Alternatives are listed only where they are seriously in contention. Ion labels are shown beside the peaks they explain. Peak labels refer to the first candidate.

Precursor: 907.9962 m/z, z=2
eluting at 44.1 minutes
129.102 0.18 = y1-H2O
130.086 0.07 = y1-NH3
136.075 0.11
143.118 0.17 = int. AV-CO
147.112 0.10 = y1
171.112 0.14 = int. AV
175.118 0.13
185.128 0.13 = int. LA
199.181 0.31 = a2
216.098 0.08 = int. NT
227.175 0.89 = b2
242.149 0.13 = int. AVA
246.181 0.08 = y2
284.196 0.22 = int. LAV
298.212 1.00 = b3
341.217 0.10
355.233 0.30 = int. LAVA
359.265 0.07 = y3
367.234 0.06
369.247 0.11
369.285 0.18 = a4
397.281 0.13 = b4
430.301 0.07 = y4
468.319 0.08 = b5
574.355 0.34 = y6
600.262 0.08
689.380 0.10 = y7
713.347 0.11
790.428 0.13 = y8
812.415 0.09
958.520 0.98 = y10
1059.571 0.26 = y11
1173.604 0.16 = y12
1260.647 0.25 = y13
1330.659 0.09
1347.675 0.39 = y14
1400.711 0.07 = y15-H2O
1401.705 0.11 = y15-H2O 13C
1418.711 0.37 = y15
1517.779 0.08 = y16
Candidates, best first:
1. ILAVASSNTPATDGSALVK (confident)
Formula: C78H135N21O28; Calculated mass: 1813.9785 Da; Backbone bonds with an ion: 15 of 18; Protein: Uncharacterized protein (PTTT1_LOCUS13834, A0A8J9S5W4); Protein's organism: Phaeodactylum tricornutum

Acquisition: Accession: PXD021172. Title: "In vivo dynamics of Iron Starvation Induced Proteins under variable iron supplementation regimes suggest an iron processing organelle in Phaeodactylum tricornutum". The biological material was derived from Phaeodactylum tricornutum. Sample conditions: material: cells. Proteolysis: trypsin. Data were collected on Q Exactive Plus.